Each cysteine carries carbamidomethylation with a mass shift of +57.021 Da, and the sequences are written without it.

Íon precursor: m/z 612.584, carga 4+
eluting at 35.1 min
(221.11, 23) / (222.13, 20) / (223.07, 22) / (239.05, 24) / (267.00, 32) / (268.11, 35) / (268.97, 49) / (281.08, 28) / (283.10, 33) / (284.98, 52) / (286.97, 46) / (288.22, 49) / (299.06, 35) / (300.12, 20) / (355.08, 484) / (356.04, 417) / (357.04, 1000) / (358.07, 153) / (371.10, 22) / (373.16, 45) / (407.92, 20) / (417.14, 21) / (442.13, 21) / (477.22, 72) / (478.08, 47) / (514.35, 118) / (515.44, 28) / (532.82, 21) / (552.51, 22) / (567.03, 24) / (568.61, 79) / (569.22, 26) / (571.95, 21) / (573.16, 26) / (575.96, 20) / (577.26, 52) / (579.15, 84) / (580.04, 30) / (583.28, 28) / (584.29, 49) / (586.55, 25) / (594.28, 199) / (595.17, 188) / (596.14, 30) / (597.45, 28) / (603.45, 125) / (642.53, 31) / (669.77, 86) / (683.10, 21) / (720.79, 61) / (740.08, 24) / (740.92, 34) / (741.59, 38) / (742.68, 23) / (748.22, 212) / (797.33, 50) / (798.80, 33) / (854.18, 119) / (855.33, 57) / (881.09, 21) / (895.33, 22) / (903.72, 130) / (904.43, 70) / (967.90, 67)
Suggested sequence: NLVDRFNSRYNDVLVKPEIR, probability 99%
Calculated monoisotopic mass: 2446.3081 Da; Explained intensity: 17%; Backbone bonds with an ion: 6 of 19; Measured neutral mass: 2446.307 Da; Order not fixed by the main ion series: N1-D4, R5-D12, V13-L14, P17-E18, I19-R20
Peak annotations:
748.22  b12(2+)
903.72  b15(2+)
854.18  b14(2+)
514.35  y4
669.77  y16(3+)
288.22  y2
741.59  y6
642.53  y5
515.44  y4 M+1
742.68  y6 M+1
442.13  b4

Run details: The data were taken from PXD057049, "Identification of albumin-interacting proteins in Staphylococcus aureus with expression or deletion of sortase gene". The sample was taken from Staphylococcus aureus. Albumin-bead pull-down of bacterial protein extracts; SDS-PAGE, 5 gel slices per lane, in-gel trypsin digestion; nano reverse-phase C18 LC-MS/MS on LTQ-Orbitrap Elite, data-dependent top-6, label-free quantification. Sample conditions: genotype: wild type; treatment: albumin bait; extract: albumin pull-down. The digesting enzyme was trypsin. Measured on LTQ Orbitrap Elite (CID). MS2 resolution: low (0.5 m/z tolerance).